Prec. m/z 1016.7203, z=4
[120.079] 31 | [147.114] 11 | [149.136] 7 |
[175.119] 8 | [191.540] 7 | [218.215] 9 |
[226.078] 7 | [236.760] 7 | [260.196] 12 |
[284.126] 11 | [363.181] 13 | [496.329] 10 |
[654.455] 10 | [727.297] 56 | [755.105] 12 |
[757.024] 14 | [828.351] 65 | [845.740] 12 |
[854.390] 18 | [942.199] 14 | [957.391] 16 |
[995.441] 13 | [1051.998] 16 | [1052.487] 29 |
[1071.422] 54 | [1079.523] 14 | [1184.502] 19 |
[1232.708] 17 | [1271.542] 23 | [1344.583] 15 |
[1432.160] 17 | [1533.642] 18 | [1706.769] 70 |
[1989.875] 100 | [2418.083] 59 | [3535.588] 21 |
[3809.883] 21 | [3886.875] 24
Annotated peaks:
y_1	175.119
y_3	363.181
y_6	727.297
y_7	828.351
y_8	957.391
y_9	1071.422
y_10	1184.502
y_11	1271.542
b_16	1706.769
b_19	1989.875
b_19++	995.441
b_20++	1051.998
b_30+++	1079.523
b_27-NH3++	1432.160
Imm-F	120.079
Ranking:
1. DGVTLQHISPDGHEGYPGELTTNINFSLNETGC(+57.02)FGMR 90%
Modifications: carbamidomethylation on C33
Calculated monoisotopic mass: 4062.8476 Da
Matched intensity: 58%
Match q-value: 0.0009
Protein match: Aldose 1-epimerase (Galml1, Q8MR63)
Location: 133-169
Organism: Drosophila melanogaster
Observed mass: 4062.852 Da

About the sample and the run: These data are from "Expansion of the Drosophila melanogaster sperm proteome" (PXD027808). Organism: Drosophila melanogaster. The digest was prepared with trypsin. What were the spectra measured on? Q Exactive.